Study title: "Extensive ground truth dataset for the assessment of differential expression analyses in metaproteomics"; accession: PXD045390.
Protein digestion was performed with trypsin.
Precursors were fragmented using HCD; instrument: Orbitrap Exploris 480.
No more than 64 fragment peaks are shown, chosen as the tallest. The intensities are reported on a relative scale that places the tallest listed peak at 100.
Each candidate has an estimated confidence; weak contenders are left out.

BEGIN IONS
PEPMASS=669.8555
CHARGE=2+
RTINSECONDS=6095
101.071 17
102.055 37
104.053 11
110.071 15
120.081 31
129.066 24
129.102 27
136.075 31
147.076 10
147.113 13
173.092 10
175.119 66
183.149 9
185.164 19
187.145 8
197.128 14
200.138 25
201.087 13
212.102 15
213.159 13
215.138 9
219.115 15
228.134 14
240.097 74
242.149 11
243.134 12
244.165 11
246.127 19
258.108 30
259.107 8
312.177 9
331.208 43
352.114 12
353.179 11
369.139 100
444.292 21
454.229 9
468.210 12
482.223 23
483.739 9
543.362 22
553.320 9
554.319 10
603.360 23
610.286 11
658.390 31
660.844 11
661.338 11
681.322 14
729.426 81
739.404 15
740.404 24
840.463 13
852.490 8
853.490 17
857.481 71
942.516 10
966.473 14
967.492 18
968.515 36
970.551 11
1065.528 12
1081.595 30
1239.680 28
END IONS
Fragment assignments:
| m/z | ion |
|---|---|
| 175.119 | y1+ +R |
| 331.208 | y3+ +GV |
| 444.292 | y4+ +I |
| 543.362 | y5+ +V |
| 658.390 | y6+ +D |
| 729.426 | y7+ +A |
| 857.481 | y8+ +Q |
| 240.097 | b2+ +(-17.03)-QQ |
| 369.139 | b3+ +E |
| 482.223 | b4+ +L |
| 610.286 | b5+ +Q |
| 681.322 | b6+ +A |
| 1065.528 | b10+ |
| 840.463 | y8-NH3+ |
| 1081.595 | y10-H2O+ |
| 352.114 | b3-NH3+ |
| 212.102 | a2+ |
| 454.229 | a4+ |
| 660.844 | prec-H2O++ |
| 661.338 | prec-NH3++ |
| 185.164 | int. VI-CO |
| 213.159 | int. VI |
| 215.138 | int. EL-CO |
| 242.149 | int. LQ |
| 243.134 | int. EL |
| 258.108 | int. QE |
| 101.071 | imm Q |
| 102.055 | imm E |
Peptide candidates:
  (-17.03)-QQELQADVIGVR (prob. 0.99)
Mods: cyclisation to pyroglutamate on the N-terminus; Mass error: +1.9 ppm; Matched intensity: 59%; Cleavages seen: 10 of 11; Precursor neutral mass: 1337.696 Da